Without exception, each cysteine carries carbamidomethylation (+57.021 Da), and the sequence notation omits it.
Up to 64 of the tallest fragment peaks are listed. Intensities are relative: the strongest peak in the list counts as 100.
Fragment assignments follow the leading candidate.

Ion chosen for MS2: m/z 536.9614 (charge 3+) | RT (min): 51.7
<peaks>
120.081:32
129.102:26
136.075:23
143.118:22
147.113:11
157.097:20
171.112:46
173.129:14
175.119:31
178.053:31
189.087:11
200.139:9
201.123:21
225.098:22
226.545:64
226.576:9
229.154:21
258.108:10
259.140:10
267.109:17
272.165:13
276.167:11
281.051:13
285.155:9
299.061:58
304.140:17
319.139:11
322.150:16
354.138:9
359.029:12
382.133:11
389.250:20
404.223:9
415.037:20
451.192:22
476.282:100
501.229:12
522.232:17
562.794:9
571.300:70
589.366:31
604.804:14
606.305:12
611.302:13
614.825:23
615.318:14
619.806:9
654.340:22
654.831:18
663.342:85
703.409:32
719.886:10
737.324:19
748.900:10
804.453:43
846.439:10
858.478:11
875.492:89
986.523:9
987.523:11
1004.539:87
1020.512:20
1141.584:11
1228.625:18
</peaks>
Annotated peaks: a2 (143.118) | b2 (171.112) | int(IS-CO) (173.129) | y1 (175.119) | int(IS) (201.123) | int(SH) (225.098) | y2-NH3 (259.140) | int(HE) (267.109) | y2 (276.167) | int(PSH-H2O) (304.140) | int(PSH) (322.150) | int(SHE) (354.138) | y3 (389.250) | int(PSHE) (451.192) | y4 (476.282) | int(PSHEA) (522.232) | y10++ (571.300) | y5 (589.366) | y11-NH3++ (606.305) | y12-H2O++ (654.340) | y12-NH3++ (654.831) | y12++ (663.342) | y6 (703.409) | y13++ (719.886) | y7 (804.453) | y8 (875.492) | y9-H2O (986.523) | y9-H2O isotope (987.523) | y9 (1004.539) | b10 (1020.512) | y10 (1141.584) | y11 (1228.625)
Peptide call: LGIPSHEATNISLTR
Match probability: 99%
Other possibilities: none
Elemental formula: C69H117N21O23; Calculated mass: 1607.8631 Da; Bond coverage: 13 of 14; From protein: TIGR00374 family protein (CBS1_10065, A0AAE5XCY8); Protein positions: 110-124; Order not fixed by the main ion series: L1-G2

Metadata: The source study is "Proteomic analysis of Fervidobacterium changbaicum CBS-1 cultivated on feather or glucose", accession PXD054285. The analysed material came from Fervidobacterium changbaicum. Comparative shotgun proteomics of the thermophilic bacterium Fervidobacterium changbaicum CBS-1 grown anaerobically on chicken feather or glucose as sole carbon source. Cellular proteome and exoproteome were analysed to find enzymes involved in feather keratin degradation. The sample: strain: CBS-1; genome: CP026721. Cleaved with trypsin. Which instrument? Orbitrap Exploris 480.